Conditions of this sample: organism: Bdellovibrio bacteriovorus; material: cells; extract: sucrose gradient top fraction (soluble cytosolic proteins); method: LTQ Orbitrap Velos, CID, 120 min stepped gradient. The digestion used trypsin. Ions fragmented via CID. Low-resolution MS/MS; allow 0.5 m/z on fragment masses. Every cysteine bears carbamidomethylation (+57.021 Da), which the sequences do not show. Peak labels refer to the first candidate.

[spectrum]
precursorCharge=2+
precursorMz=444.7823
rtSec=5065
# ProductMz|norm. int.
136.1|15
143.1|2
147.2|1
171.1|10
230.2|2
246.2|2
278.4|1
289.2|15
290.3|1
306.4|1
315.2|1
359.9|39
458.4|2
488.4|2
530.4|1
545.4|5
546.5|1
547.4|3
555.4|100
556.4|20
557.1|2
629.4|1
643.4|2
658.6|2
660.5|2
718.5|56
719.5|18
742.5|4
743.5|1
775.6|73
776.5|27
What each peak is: 246.2 (y2 +VK) | 555.4 (y5 +PVI) | 718.5 (y6 +Y) | 359.9 (y6++) | 775.6 (y7 +G) | 171.1 (b2 +IG) | 643.4 (b6) | 742.5 (b7 +V) | 136.1 (imm Y) | 556.4 (y5 isotope) | 719.5 (y6 isotope) | 743.5 (b7 isotope) | 776.5 (y7 isotope)
Likeliest peptide: IGYPVIVK
Conf.: firm, 99%
Monoisotopic mass: 887.5480 Da
Precursor mass error: +2.3 ppm
Explained intensity: 89%
Cleavages seen: 5 of 7
Precursor neutral mass: 887.550 Da
Order taken from the database: P4-I6